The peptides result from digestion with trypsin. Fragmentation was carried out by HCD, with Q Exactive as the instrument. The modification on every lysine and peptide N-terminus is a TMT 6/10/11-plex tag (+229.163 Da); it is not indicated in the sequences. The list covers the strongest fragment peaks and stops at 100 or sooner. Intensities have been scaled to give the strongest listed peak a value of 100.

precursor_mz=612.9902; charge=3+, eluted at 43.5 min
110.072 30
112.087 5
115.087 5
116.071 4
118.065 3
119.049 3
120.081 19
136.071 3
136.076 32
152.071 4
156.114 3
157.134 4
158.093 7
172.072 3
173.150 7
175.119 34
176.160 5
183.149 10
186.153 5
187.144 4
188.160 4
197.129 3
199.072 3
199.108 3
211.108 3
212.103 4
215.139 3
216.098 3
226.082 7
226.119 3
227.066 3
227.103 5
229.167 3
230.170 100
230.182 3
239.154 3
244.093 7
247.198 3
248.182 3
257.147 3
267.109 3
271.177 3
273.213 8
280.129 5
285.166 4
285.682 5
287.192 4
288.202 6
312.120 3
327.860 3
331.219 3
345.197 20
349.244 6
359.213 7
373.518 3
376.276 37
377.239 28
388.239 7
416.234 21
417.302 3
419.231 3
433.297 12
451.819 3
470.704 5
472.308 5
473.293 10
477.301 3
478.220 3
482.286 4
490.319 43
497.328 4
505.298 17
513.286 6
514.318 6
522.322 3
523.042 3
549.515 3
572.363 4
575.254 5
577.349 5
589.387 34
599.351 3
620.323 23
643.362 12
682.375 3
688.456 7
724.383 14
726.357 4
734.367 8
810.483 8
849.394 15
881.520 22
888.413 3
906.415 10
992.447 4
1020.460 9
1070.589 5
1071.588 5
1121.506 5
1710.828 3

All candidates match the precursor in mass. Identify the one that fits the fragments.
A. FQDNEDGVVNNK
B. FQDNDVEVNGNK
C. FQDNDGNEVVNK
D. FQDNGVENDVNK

(C)

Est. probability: 99%
Peak labels: {"120.081": "immonium F", "230.170": "tag ion", "349.244": "a(1)", "376.276": "y(1)", "377.239": "b(1)", "472.308": "y(2)-H2O", "473.293": "y(2)-NH3", "477.301": "a(2)", "490.319": "y(2)", "505.298": "b(2)", "572.363": "y(3)-NH3", "589.387": "y(3)", "620.323": "b(3)", "688.456": "y(4)", "734.367": "b(4)", "849.394": "b(5)", "888.413": "b(6)-H2O", "906.415": "b(6)", "1020.460": "b(7)"}